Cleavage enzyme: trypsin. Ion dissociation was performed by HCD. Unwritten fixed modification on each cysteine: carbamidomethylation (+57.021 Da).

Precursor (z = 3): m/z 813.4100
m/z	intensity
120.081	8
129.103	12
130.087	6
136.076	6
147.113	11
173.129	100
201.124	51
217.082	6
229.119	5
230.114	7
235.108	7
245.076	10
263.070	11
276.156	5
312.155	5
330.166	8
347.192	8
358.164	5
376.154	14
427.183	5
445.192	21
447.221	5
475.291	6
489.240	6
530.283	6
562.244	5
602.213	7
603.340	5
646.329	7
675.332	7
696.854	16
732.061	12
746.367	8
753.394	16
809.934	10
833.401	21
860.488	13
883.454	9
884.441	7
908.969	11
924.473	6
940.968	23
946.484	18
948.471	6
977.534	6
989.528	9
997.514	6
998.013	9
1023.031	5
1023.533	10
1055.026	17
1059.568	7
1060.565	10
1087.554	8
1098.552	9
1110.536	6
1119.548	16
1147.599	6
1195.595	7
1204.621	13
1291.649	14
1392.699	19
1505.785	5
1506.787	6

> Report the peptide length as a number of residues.
23 residues in total.

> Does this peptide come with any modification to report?
Yes. Modification list: oxidation on M7.

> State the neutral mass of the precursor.
2437.208 Da; that is (m/z − 1.00728) times 3.

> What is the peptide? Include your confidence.
  SLEDIDM(+15.99)LLTSGSAEGSLQKAEK | high

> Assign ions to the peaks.
y1-H2O+ (129.103), y1-NH3+ (130.087), y1+ (147.113), a2+ (173.129), b2+ (201.124), internal-ED-CO (217.082), internal-DI (229.119), internal-ED (245.076), internal-DM(+15.99) (263.070), y2+ (276.156), b3-H2O+ (312.155), b3+ (330.166), y3+ (347.192), internal-LED (358.164), internal-IDM(+15.99) (376.154), b4-H2O+ (427.183), b4+ (445.192), y4+ (475.291), internal-IDM(+15.99)L (489.240), y13++ (646.329), y14++ (696.854), y15++ (753.394), y16++ (809.934), y8+ (860.488), y17++ (883.454), y18-CH4SO++ (908.969), y18++ (940.968), y9+ (989.528), y19++ (997.514), y19++ iso1 (998.013), y20-CH4SO++ (1023.031), y20-CH4SO++ iso1 (1023.533), y20++ (1055.026), y10+ (1060.565), y21-CH4SO++ (1087.554), y21-H2O++ (1110.536), y21++ (1119.548), y11+ (1147.599), y12+ (1204.621), y13+ (1291.649), y14+ (1392.699), y15+ (1505.785), y15+ iso1 (1506.787)

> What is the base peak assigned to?
The annotation at m/z 173.129 is a2+, which stands for the first 2 residues (SL), charge 1+, minus CO.